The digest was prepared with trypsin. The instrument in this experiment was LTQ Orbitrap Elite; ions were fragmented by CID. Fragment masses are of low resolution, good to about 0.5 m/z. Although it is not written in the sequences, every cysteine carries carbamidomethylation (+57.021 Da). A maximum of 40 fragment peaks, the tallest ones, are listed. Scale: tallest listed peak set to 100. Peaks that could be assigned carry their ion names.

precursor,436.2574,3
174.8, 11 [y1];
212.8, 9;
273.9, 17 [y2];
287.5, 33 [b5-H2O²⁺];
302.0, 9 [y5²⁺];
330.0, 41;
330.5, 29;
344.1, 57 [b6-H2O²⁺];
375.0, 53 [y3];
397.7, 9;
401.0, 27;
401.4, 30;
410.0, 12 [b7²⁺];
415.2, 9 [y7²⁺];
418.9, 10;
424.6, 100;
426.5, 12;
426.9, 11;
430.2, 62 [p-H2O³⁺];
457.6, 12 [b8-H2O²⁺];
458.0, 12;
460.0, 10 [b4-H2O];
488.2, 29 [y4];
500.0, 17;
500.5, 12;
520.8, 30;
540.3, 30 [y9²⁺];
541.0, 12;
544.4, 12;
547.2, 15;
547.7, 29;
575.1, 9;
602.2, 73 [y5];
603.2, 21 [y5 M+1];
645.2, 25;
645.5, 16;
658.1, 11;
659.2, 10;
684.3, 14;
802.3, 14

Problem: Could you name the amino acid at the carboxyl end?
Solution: Arginine, written R.

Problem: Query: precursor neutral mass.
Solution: It is 1305.750 Da, since (m/z − 1.00728) × 3 gives that value.

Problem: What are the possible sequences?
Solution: QVLHNINITVR
Match confidence: firm